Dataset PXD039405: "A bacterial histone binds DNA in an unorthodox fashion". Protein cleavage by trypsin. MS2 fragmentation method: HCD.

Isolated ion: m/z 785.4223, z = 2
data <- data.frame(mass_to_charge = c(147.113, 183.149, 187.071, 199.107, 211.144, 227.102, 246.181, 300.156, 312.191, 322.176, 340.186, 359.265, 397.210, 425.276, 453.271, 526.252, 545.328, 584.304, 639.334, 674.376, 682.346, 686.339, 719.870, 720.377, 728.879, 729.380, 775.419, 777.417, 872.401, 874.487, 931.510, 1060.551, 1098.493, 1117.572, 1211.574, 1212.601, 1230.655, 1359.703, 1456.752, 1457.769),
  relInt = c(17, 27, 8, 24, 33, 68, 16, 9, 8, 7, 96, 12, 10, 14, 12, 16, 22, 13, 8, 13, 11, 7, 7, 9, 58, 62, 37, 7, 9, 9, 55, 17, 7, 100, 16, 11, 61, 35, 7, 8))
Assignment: LPELGEGVTEGELVK
ID confidence: 99%
Modifications: none
Calculated monoisotopic mass: 1568.8298 Da
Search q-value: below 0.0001
Neutral mass: 1568.830 Da
Ion assignments:
  147.11 y1
  183.15 a2
  187.07 internal GE
  199.11 internal PE-CO
  211.14 b2
  227.10 internal PE
  246.18 y2
  300.16 internal ELG
  312.19 a3
  322.18 b3-H2O
  340.19 b3
  359.27 y3
  397.21 internal PELG
  425.28 a4
  453.27 b4
  526.25 internal PELGE
  545.33 y5
  639.33 b6
  674.38 y6
  719.87 y14-H2O++
  720.38 y14-H2O++ iso1
  728.88 y14++
  729.38 y14++ iso1
  775.42 y7
  777.42 b8-H2O
  874.49 y8
  931.51 y9
  1060.55 y10
  1117.57 y11
  1211.57 b12
  1230.66 y12
  1359.70 y13
  1456.75 y14